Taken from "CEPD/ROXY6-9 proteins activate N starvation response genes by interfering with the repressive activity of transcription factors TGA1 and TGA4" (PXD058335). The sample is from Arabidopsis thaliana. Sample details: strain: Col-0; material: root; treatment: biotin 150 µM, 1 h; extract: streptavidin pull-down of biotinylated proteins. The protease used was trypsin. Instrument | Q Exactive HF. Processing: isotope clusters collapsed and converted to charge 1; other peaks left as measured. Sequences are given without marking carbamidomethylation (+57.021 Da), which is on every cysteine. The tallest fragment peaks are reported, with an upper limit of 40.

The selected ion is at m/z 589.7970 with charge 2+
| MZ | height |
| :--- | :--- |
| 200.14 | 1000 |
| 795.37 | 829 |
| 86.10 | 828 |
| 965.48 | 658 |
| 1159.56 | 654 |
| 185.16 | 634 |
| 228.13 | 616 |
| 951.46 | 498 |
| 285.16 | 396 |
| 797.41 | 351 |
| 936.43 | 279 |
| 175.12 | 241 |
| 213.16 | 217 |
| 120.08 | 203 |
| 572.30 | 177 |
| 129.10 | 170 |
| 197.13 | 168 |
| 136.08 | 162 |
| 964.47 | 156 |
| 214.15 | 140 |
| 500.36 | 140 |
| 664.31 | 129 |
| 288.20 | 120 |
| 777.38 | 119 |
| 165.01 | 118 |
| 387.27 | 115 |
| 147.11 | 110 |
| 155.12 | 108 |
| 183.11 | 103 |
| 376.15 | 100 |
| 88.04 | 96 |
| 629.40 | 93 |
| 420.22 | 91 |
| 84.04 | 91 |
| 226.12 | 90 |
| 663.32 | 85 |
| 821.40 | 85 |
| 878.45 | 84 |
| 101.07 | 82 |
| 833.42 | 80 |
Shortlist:
#1 NIGVPYDSWK	almost certain
Elemental formula: C55H79N13O16 | Calculated monoisotopic mass: 1177.5768 Da | Precursor mass error: +2.3 ppm | Explained intensity: 49% | Bond coverage: 5 of 9 | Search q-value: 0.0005 | Neutral mass: 1177.579 Da | Order not shown by the fragments: N1-I2, P5-D7, S8-W9
Labelled peaks:
imm(L/I)	86.10
imm(D)	88.04
y1-H2O+	129.10
imm(Y)	136.08
y1+	147.11
internal VP	197.13
a2+	200.14
b2+	228.13
b3+	285.16
internal PYD	376.15
y3+	420.22
y6+	795.37
y8+	951.46